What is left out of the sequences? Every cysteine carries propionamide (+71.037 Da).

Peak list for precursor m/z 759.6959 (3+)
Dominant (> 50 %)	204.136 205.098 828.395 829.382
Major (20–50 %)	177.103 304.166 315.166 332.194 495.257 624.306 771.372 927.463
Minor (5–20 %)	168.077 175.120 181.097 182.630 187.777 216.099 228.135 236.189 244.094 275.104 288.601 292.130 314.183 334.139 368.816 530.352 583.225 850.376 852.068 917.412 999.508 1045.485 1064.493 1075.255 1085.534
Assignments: a2 177.103, y2 204.136, b2 205.098, int. QS 216.099, int. VQ 228.135, int. DQ 244.094, int. YQ 292.130, b3 304.166, y3-H2O 314.183, y3-NH3 315.166, y3 332.194, int. GFE 334.139, y4 495.257, y5 624.306, y6 771.372, y7 828.395, y8 927.463, b9 1064.493, y10 1085.534
Proposed sequence: FGVQM(+15.99)DRVDQSAVGFEYQGK, probability 0.99
Mods: oxidation on M5; Chemical formula: C99H149N27O33S; Calculated monoisotopic mass: 2276.0532 Da; Explained intensity: 72%; Bond coverage: 11 of 19; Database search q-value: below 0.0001; Source protein: Src substrate cortactin (CTTN, Q14247); Location: 125-144; Organism: Homo sapiens; Order not fixed by the main ion series: F1-G2, Q4-D9, S11-A12, G19-K20

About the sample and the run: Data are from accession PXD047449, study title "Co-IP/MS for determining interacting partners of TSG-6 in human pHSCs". The sample was sourced from Homo sapiens. Sample details: material: primary hepatic stellate cells; treatment: vehicle (PBS); time: 1 h; extract: anti-His tag co-immunoprecipitation. Peptides were produced with trypsin as the protease. Precursors were fragmented using HCD; instrument: Orbitrap Fusion.